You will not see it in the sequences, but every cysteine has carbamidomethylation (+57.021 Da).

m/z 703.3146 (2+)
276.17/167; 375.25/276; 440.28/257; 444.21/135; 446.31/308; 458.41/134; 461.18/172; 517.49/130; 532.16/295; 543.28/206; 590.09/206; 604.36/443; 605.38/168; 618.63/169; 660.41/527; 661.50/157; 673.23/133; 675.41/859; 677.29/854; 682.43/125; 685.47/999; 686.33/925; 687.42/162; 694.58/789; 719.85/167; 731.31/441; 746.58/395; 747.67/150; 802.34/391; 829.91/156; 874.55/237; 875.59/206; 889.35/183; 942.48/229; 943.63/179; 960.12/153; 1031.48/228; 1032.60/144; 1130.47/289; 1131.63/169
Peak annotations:
276.17,y(2)
375.25,y(3)
446.31,y(4)
517.49,y(5)
604.36,y(6)
675.41,y(7)
746.58,y(8)
874.55,y(9)
461.18,b(4)
532.16,b(5)
660.41,b(6)
731.31,b(7)
802.34,b(8)
889.35,b(9)
1031.48,b(11)
1130.47,b(12)
942.48,b(10)-H2O
694.58,precursor-H2O++
605.38,y(6) 13C
661.50,b(6) 13C
747.67,y(8) 13C
1032.60,b(11) 13C
1131.63,b(12) 13C
Match: [Ammonia-loss]-CGEMAQAASAAVTR (0.99)
Modified residues: ammonia loss on the N-terminus
Chemical formula: C55H92N18O21S2
Protein: Valine--tRNA ligase (Vars1, Q9Z1Q9)
Protein positions: 681-694
Order not fixed by the main ion series: C1-M4, T13-R14

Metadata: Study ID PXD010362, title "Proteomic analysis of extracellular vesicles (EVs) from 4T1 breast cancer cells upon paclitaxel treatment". Taxonomy: Mus musculus. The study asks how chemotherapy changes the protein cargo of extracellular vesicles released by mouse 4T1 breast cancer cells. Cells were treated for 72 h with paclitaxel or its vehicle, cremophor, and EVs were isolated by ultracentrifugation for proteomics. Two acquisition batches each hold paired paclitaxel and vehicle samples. Instrument: LTQ Orbitrap Elite. MS2 resolution: low (0.5 m/z tolerance).